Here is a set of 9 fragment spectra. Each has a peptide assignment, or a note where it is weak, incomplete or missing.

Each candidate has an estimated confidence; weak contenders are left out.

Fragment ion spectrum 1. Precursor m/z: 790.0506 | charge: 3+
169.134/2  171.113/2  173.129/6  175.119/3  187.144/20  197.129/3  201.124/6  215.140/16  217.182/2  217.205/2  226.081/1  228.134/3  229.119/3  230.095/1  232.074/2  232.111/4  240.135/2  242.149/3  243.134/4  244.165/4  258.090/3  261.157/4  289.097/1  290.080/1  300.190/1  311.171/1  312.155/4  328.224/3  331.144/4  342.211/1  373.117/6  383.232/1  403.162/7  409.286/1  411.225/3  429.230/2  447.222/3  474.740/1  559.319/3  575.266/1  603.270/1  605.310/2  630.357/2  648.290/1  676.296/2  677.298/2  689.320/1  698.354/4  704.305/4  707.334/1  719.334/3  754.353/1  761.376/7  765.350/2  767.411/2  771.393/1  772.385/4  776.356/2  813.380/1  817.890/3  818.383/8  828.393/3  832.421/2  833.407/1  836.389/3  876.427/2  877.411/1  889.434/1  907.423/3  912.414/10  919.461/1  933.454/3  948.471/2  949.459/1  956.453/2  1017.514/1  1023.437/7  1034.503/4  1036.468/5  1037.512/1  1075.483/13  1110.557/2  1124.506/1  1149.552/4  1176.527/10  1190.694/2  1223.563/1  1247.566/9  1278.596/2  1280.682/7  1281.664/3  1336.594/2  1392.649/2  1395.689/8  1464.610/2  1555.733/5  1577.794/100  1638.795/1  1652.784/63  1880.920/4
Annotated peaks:
- y16, 1652.784
- a2, 187.144
- b2, 215.140
- y14, 1395.689
- y16-17(2+), 818.383
- internal-LEC[Carbamidomethyl], 403.162
- y13, 1280.682
- internal-PC[Carbamidomethyl]N[Deamidated], 373.117
- y15, 1555.733
- y14(2+), 698.354
- y2, 261.157
- y5, 559.319
- y16-18(2+), 817.890
- b3, 328.224
- b2-18, 197.129
- internal-GLG, 228.134
- internal-AGL, 242.149
- y11, 1110.557
- y7, 767.411
- y6, 630.357
- y17(2+), 876.427
- y18(2+), 956.453
Assignment: TILEC[Carbamidomethyl]VPC[Carbamidomethyl]N[Deamidated]GLGGQTHAGLQNK
ID confidence: probable
Calculated mass: 2367.1311 Da

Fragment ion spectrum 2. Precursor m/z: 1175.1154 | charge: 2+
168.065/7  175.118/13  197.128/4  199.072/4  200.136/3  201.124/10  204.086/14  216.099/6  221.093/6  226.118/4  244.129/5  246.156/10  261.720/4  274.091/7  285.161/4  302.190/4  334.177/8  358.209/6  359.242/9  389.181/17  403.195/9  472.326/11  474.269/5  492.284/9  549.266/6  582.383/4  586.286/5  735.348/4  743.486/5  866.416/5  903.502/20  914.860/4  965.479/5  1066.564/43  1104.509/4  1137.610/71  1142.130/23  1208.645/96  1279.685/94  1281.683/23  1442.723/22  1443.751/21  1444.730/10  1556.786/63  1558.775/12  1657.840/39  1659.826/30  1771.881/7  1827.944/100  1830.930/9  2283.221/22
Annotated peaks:
- y17, 1827.944
- y11, 1208.645
- y12, 1279.685
- y10, 1137.610
- y14, 1556.786
- y9, 1066.564
- y15, 1657.840
- y13, 1442.723
- y8, 903.502
- y1, 175.118
- y4, 472.326
- b14, 1444.730
- y2, 246.156
- internal-IS, 201.124
- y3, 359.242
- b4-18, 403.195
- b3, 334.177
- b2, 221.093
- internal-TN, 216.099
- y7, 743.486
- internal-SVG, 244.129
- internal-SVG-18, 226.118
Assignment: YGISVGLTNYAAAYC[Carbamidomethyl]TGLLLAR isolated at M+2
ID confidence: confident
Calculated mass: 2346.2042 Da

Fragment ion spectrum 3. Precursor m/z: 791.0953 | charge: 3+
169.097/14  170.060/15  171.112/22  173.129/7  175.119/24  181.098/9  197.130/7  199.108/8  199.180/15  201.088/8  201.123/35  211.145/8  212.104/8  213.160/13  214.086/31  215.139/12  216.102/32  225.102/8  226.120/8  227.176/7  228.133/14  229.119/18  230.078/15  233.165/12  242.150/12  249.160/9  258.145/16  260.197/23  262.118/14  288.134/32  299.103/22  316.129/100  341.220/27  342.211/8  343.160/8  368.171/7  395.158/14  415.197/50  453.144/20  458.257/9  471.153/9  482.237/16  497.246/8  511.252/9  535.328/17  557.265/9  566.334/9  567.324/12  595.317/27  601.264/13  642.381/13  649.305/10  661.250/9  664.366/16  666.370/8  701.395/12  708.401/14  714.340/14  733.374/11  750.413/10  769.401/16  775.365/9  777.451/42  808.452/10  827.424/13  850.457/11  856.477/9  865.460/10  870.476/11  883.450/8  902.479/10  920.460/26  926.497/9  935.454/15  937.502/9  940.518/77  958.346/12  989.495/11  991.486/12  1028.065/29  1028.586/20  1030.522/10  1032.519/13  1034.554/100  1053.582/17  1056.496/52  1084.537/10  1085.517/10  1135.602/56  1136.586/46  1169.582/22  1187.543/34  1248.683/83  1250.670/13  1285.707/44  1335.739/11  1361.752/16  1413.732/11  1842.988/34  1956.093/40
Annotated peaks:
- y9, 1034.554
- b2, 316.129
- y11, 1248.683
- y10, 1135.602
- b3, 415.197
- y18, 1956.093
- y17, 1842.988
- a2, 288.134
- y19(2+), 1028.065
- y8-17, 920.460
- y2, 260.197
- y12, 1361.752
- internal-IGS, 258.145
- b9-18, 991.486
- y16(2+), 865.460
- y8, 937.502
- internal-LND, 343.160
Assignment: WEVLIGSSHIITPTSFLNDLK isolated at M+1
ID confidence: confident
Calculated mass: 2369.2631 Da

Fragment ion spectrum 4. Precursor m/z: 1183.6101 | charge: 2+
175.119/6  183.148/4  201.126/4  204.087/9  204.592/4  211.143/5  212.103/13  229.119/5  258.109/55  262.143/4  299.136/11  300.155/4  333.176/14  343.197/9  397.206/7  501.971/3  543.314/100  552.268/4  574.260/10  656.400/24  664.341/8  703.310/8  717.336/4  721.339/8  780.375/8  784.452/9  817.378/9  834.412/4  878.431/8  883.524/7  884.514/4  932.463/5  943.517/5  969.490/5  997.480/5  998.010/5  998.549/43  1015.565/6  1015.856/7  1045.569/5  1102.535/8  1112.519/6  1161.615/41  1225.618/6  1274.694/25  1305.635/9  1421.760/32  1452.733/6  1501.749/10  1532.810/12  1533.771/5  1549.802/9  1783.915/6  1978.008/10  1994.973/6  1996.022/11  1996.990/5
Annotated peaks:
- y5, 543.314
- b3, 258.109
- y9, 998.549
- y10, 1161.615
- y12, 1421.760
- y11, 1274.694
- y6, 656.400
- y3, 333.176
- internal-PN, 212.103
- y13-17, 1532.810
- internal-PNS, 299.136
- y17-17, 1978.008
- internal-PNSFQ, 574.260
- y7, 784.452
- y13, 1549.802
- y8, 883.524
- internal-ADLP, 397.206
- y15, 1783.915
- y17(2+), 998.010
- internal-DL, 229.119
- internal-LP, 211.143
- internal-LP-28, 183.148
- y2, 262.143
- internal-ADL, 300.155
Assignment: AADLPNSFQFLYDVQLPIADK isolated at M+1
ID confidence: confident
Calculated mass: 2364.2002 Da

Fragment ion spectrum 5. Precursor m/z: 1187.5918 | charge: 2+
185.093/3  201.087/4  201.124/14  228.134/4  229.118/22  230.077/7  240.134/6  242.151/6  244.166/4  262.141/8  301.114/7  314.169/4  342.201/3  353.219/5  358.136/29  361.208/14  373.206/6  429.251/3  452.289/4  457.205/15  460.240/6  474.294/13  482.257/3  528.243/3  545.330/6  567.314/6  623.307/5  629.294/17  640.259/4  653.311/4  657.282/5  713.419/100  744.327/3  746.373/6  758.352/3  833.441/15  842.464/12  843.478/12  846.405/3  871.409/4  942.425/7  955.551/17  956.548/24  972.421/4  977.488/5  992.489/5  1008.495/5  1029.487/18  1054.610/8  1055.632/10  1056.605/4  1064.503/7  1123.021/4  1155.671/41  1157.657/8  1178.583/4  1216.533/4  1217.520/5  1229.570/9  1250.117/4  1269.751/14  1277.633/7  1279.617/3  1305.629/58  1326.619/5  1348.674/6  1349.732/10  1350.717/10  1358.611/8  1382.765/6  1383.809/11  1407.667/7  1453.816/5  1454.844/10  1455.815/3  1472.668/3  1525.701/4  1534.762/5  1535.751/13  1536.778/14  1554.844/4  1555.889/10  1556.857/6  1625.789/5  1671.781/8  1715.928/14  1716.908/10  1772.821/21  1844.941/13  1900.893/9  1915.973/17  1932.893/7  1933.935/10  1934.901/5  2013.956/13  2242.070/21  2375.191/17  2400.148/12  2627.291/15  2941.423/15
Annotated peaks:
- y7, 713.419
- y11, 1155.671
- b4, 358.136
- y9+i, 956.548
- y18, 1915.973
- y9, 955.551
- a7, 629.294
- b5, 457.205
- y3, 361.208
- y17, 1844.941
- y4, 474.294
- y8, 842.464
- y2, 262.141
- y10, 1054.610
- b2, 230.077
- b3, 301.114
- internal-PAA, 240.134
- internal-PAAIVD, 567.314
- y5, 545.330
- b12, 1217.520
- b7, 657.282
- internal-PAAI, 353.219
- b7-17, 640.259
- internal-PAAIV, 452.289
- internal-AGV, 228.134
- internal-VLE, 342.201
- b6, 528.243
Assignment: NDAGVAEC[Carbamidomethyl]TAN[Deamidated]LTVLEPAAIVDK isolated at M+2
ID confidence: probable
Calculated mass: 2371.1577 Da

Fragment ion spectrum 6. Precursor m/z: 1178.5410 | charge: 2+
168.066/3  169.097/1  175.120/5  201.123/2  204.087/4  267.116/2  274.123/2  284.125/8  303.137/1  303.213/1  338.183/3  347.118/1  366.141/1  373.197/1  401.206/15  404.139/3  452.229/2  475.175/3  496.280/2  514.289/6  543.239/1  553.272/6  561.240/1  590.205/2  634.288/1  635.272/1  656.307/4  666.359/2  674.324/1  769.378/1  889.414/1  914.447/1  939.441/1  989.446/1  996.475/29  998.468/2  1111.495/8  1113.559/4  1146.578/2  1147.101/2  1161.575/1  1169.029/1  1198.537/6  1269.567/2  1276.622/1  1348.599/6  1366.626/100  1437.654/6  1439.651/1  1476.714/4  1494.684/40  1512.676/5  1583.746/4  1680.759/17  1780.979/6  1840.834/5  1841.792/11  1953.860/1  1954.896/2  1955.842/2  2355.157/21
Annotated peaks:
- y13, 1366.626
- y15, 1494.684
- y9, 996.475
- y16, 1680.759
- b4, 401.206
- b3-18, 284.125
- y10, 1111.495
- y14, 1437.654
- y11, 1198.537
- b5, 514.289
- y4, 553.272
- y13-18, 1348.599
- y1, 175.120
- b6-18, 656.307
- internal-C[Carbamidomethyl]WGA, 475.175
- internal-C[Carbamidomethyl]WG, 404.139
- y2, 338.183
- b5-18, 496.280
- y3, 452.229
- y5, 666.359
- y12, 1269.567
- internal-IC[Carbamidomethyl], 274.123
- y18, 1953.860
- internal-C[Carbamidomethyl]W, 347.118
- internal-AP, 169.097
- p-17(2+), 1169.029
- b6, 674.324
- y8, 939.441
Assignment: DSVVIC[Carbamidomethyl]WGAPASN[Deamidated]GGSEITNYR isolated at M+2
ID confidence: probable
Calculated mass: 2353.0645 Da

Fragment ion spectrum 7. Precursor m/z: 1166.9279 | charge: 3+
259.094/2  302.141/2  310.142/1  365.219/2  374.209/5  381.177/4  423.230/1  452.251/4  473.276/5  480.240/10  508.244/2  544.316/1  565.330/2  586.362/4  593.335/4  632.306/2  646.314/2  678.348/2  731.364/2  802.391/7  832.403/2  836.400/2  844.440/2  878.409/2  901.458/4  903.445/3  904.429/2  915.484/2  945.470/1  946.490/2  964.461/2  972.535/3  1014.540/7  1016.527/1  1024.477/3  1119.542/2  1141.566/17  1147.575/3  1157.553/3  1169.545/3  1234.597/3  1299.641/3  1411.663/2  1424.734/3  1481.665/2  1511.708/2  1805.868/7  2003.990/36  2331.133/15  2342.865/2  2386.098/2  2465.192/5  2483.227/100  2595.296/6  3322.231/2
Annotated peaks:
- y23, 2483.227
- y18, 2003.990
- internal-PPDAV, 480.240
- b7, 802.391
- b9, 1014.540
- y16, 1805.868
- y23-18, 2465.192
- internal-PLYV, 473.276
- internal-PLY, 374.209
- b8, 901.458
- internal-PPDA, 381.177
- internal-PLYVL, 586.362
- y16(2+), 903.445
- y10-17, 1157.553
- y8, 972.535
- internal-EE, 259.094
- b5-18, 508.244
- y17-17(2+), 945.470
Assignment: AVEEPLYVLPPDAVPTPNLGYSSDQNHISFVK isolated at M+2
ID confidence: possible

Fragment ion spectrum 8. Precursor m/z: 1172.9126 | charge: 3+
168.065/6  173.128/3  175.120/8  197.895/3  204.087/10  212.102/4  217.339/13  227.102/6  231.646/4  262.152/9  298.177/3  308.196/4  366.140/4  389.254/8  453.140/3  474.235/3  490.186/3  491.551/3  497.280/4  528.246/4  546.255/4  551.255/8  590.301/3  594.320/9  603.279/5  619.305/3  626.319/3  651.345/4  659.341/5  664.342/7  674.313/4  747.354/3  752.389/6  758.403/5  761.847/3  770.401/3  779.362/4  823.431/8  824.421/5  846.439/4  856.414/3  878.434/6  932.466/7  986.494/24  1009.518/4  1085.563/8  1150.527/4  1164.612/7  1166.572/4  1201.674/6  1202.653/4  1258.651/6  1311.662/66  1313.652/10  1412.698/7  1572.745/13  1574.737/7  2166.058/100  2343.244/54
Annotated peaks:
- y19, 2166.058
- y11, 1311.662
- y8, 986.494
- y13, 1572.745
- y23(2+), 1313.652
- y9, 1085.563
- y1, 175.120
- y7, 823.431
- y3, 389.254
- y12, 1412.698
- internal-EP, 227.102
- y6, 752.389
- internal-PTAFEL, 659.341
- p-18(3+), 1166.572
- internal-LPP, 308.196
- internal-PTAFE, 546.255
- y5, 651.345
- b7-18, 674.313
- b5-18, 474.235
- internal-PLS, 298.177
Assignment: ASYGLAEPTAFELPPLSAQC[Carbamidomethyl]TPEVYATFDLTR isolated at M+1
ID confidence: probable
Calculated mass: 3514.6966 Da

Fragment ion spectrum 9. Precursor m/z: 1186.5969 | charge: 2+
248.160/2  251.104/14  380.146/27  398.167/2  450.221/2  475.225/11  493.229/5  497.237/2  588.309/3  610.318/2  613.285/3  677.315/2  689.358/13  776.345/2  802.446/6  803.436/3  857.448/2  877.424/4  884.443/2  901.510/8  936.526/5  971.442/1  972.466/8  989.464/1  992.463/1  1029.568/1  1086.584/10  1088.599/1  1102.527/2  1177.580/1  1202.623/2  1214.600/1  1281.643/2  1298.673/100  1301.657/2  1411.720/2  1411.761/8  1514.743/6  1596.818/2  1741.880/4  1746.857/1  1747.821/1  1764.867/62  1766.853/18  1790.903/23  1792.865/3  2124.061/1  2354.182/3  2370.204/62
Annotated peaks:
- y8, 972.466
- y13, 1514.743
- y15, 1741.880
- y5, 613.285
- y2, 248.160
- y4, 450.221
- y6, 776.345
- b8, 857.448
- b19, 2124.061
- y10, 1214.600
- p-17(2+), 1177.580
Assignment: GIC[Carbamidomethyl]SLVNLNSVNKPVYYSDTK isolated at M+1
ID confidence: probable
Calculated mass: 2370.1889 Da

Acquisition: Sample: Danio rerio. Cleavage enzyme: trypsin. Instrument: Q Exactive HF. Charge deconvolution was applied to those fragments whose charge was readable.